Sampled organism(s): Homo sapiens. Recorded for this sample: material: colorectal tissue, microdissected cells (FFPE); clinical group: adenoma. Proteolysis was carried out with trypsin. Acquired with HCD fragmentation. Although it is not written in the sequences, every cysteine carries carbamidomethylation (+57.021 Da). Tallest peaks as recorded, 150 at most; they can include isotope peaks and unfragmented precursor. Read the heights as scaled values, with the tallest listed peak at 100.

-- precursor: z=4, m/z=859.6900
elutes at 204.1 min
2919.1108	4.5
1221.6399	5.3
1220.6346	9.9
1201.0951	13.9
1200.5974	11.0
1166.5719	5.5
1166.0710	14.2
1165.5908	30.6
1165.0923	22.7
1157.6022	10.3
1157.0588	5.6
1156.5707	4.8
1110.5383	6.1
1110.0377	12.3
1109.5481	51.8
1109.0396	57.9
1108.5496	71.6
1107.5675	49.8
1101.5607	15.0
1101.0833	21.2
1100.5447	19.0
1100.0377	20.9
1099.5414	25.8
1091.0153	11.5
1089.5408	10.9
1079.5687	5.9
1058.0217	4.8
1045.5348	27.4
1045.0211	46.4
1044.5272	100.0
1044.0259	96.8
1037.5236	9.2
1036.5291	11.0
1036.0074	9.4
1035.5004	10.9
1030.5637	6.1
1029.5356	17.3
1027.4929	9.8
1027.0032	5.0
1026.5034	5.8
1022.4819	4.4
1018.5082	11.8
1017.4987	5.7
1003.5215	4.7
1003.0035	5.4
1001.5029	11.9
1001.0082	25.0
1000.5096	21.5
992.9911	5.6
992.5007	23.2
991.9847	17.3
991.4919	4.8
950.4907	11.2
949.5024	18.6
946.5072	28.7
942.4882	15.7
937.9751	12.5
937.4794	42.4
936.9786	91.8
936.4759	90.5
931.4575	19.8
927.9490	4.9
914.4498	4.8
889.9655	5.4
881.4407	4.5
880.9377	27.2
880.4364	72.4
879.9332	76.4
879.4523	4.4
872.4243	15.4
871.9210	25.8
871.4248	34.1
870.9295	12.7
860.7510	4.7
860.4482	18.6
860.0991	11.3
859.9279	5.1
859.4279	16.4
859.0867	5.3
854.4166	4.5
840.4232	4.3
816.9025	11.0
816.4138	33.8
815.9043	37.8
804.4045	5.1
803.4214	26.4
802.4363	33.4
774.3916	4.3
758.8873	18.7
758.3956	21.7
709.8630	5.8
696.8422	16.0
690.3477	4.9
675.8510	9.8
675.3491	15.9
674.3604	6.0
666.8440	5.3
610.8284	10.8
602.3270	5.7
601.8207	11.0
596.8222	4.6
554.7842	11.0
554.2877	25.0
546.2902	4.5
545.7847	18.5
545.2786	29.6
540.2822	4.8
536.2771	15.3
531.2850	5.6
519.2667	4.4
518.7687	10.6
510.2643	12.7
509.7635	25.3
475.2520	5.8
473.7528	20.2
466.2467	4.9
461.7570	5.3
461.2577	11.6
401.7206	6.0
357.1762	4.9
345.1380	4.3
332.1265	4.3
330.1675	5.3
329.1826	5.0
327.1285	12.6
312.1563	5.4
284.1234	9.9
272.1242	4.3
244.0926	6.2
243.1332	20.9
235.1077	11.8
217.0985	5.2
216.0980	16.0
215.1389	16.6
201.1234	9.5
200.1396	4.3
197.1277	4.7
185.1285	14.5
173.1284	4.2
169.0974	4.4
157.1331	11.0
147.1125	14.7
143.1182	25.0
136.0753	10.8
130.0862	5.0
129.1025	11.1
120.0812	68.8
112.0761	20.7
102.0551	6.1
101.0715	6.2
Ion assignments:
m/z 147.1125: y1
m/z 674.3604: y5
m/z 931.4575: y7
m/z 758.3956: y12^2
m/z 815.9043: y13^2
m/z 879.9332: y14^2
m/z 936.4759: y15^2
m/z 1000.5096: y16^2
m/z 1044.0259: y17^2
m/z 1108.5496: y18^2
m/z 1165.0923: y19^2
m/z 1200.5974: y20^2
m/z 802.4363: b7
m/z 401.7206: b7^2
m/z 949.5024: b8
m/z 475.2520: b8^2
m/z 1036.5291: b9
m/z 518.7687: b9^2
m/z 1107.5675: b10
m/z 554.2877: b10^2
m/z 1220.6346: b11
m/z 610.8284: b11^2
m/z 675.3491: b12^2
m/z 129.1025: y1-18
m/z 130.0862: y1-17
m/z 870.9295: y14-18^2
m/z 871.4248: y14-17^2
m/z 991.4919: y16-18^2
m/z 991.9847: y16-17^2
m/z 1035.5004: y17-17^2
m/z 1099.5414: y18-18^2
m/z 1156.5707: y19-17^2
m/z 466.2467: b8-18^2
m/z 1018.5082: b9-18
m/z 509.7635: b9-18^2
m/z 545.2786: b10-18^2
m/z 601.8207: b11-18^2
m/z 666.8440: b12-17^2
m/z 709.8630: b13-18^2
m/z 774.3916: b14-17^2
m/z 1003.0035: b18-17^2
m/z 102.0551: a1
m/z 1079.5687: a10
m/z 157.1331: internal AL-28
m/z 185.1285: internal AL
m/z 197.1277: internal LT-18
m/z 215.1389: internal LT
m/z 216.0980: internal SQ
m/z 217.0985: internal FS-18
m/z 235.1077: internal FS
m/z 243.1332: internal LE
m/z 244.0926: internal QD
m/z 312.1563: internal LES-18
m/z 327.1285: internal ESQ-18
m/z 329.1826: internal SQL
m/z 330.1675: internal LES
m/z 345.1380: internal ESQ
m/z 357.1762: internal LQD
m/z 101.0715: Q immonium
m/z 120.0812: F immonium
m/z 510.2643: b9-18^2 13C
m/z 519.2667: b9^2 13C
m/z 545.7847: b10-18^2 13C
m/z 546.2902: b10-18^2 13C2
m/z 554.7842: b10^2 13C
m/z 602.3270: b11-18^2 13C
m/z 675.8510: b12^2 13C
m/z 871.9210: y14-17^2 13C
m/z 872.4243: y14-17^2 13C2
m/z 880.4364: y14^2 13C
m/z 880.9377: y14^2 13C2
m/z 881.4407: y14^2 13C3
m/z 936.9786: y15^2 13C
m/z 937.4794: y15^2 13C2
m/z 937.9751: y15^2 13C3
m/z 1001.0082: y16^2 13C
m/z 1001.5029: y16^2 13C2
m/z 1036.0074: y17-17^2 13C
m/z 1037.5236: b9 13C
m/z 1044.5272: y17^2 13C
m/z 1045.0211: y17^2 13C2
m/z 1100.0377: y18-18^2 13C
m/z 1100.5447: y18-18^2 13C2
m/z 1165.5908: y19^2 13C
m/z 1201.0951: y20^2 13C
m/z 1221.6399: b11 13C
Best match: [Acetyl]-SSKLTKDFSALESQLQDTQELLQEENRQK
Reliability: 0.95
Precursor mass error: +4.2 ppm; Intensity explained: 70%; Cleavages seen: 14 of 28; From protein: Myosin-9 (MYH9, P35579); Residues: 1296-1324; Taxon: Homo sapiens; Neutral mass: 3434.731 Da